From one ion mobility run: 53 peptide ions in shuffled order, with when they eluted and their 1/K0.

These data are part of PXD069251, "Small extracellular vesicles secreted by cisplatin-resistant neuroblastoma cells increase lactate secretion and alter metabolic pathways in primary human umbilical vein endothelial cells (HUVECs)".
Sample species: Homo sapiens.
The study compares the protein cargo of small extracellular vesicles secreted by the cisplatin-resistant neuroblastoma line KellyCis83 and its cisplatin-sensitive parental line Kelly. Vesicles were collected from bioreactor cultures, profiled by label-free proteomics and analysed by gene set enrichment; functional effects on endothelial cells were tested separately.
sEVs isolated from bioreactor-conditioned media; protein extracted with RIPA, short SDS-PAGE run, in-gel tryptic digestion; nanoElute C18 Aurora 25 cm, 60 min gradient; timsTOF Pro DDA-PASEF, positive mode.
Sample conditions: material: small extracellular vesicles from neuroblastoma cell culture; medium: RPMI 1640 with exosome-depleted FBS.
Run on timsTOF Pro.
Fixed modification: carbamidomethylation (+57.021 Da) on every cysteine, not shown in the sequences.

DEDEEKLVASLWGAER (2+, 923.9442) RT 43.4 min; 1/K0 = 1.112
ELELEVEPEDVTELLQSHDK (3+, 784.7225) RT 47.8 min; 1/K0 = 1.018
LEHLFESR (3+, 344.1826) RT 17.5 min; 1/K0 = 0.713
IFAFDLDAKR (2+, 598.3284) RT 32.4 min; 1/K0 = 0.951
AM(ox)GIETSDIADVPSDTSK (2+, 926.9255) RT 26.7 min; 1/K0 = 1.109
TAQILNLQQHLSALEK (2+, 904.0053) RT 36.5 min; 1/K0 = 1.165
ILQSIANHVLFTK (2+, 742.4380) RT 33.5 min; 1/K0 = 1.076
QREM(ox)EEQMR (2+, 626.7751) RT 8.9 min; 1/K0 = 0.901
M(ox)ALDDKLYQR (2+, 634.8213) RT 17.0 min; 1/K0 = 0.967
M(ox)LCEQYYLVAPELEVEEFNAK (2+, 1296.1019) RT 50.6 min; 1/K0 = 1.323
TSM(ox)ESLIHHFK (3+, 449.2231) RT 14.7 min; 1/K0 = 0.746
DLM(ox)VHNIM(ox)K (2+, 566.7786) RT 14.1 min; 1/K0 = 0.897
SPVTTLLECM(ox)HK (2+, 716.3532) RT 24.7 min; 1/K0 = 1.010
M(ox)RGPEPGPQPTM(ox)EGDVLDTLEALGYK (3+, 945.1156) RT 46.0 min; 1/K0 = 0.991
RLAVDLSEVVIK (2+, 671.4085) RT 36.0 min; 1/K0 = 0.998
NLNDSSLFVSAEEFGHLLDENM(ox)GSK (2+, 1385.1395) RT 53.2 min; 1/K0 = 1.362
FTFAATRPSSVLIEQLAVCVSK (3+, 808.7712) RT 48.7 min; 1/K0 = 1.058
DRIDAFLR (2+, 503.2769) RT 26.2 min; 1/K0 = 0.860
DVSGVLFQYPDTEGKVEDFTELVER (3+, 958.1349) RT 51.4 min; 1/K0 = 1.030
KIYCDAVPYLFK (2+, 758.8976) RT 35.2 min; 1/K0 = 1.056
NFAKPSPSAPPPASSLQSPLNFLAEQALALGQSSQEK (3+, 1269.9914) RT 57.1 min; 1/K0 = 1.186
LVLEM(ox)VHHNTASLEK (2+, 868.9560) RT 17.8 min; 1/K0 = 1.143
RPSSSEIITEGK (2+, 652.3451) RT 11.9 min; 1/K0 = 0.944
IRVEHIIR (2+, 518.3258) RT 13.4 min; 1/K0 = 0.882
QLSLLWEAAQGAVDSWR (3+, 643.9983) RT 56.5 min; 1/K0 = 0.936
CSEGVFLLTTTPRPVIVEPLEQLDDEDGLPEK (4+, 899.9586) RT 53.3 min; 1/K0 = 1.091
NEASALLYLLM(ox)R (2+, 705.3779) RT 50.5 min; 1/K0 = 1.045
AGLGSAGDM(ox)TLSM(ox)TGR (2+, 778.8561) RT 19.3 min; 1/K0 = 1.016
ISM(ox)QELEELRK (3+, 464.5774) RT 20.4 min; 1/K0 = 0.754
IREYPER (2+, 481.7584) RT 9.5 min; 1/K0 = 0.826
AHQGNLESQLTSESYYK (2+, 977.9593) RT 24.9 min; 1/K0 = 1.127
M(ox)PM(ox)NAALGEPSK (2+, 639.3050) RT 19.2 min; 1/K0 = 0.937
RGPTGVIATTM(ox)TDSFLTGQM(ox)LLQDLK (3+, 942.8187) RT 49.0 min; 1/K0 = 1.169
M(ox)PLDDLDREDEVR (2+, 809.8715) RT 23.0 min; 1/K0 = 1.050
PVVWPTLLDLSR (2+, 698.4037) RT 52.7 min; 1/K0 = 0.980
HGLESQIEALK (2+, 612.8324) RT 22.0 min; 1/K0 = 0.917
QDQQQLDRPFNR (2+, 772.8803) RT 15.4 min; 1/K0 = 1.011
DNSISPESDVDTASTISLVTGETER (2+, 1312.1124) RT 42.9 min; 1/K0 = 1.292
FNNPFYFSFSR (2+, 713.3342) RT 46.7 min; 1/K0 = 0.983
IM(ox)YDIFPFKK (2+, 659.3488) RT 36.1 min; 1/K0 = 0.964
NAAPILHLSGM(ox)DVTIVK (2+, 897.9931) RT 34.4 min; 1/K0 = 1.154
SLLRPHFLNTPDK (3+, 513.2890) RT 23.8 min; 1/K0 = 0.834
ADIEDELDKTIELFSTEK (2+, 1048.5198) RT 55.0 min; 1/K0 = 1.206
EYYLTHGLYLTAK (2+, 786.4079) RT 32.6 min; 1/K0 = 1.076
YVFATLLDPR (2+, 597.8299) RT 43.5 min; 1/K0 = 0.960
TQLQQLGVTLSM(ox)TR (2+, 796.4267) RT 33.6 min; 1/K0 = 1.050
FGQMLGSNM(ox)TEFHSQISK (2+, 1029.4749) RT 26.7 min; 1/K0 = 1.240
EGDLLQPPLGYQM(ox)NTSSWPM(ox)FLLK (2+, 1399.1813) RT 55.4 min; 1/K0 = 1.380
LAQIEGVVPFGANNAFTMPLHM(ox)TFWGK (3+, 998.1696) RT 54.9 min; 1/K0 = 1.049
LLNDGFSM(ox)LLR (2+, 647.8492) RT 42.0 min; 1/K0 = 0.952
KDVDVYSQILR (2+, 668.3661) RT 28.0 min; 1/K0 = 0.965
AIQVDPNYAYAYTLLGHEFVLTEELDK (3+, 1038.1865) RT 57.7 min; 1/K0 = 1.076
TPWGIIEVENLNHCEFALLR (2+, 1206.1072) RT 52.2 min; 1/K0 = 1.379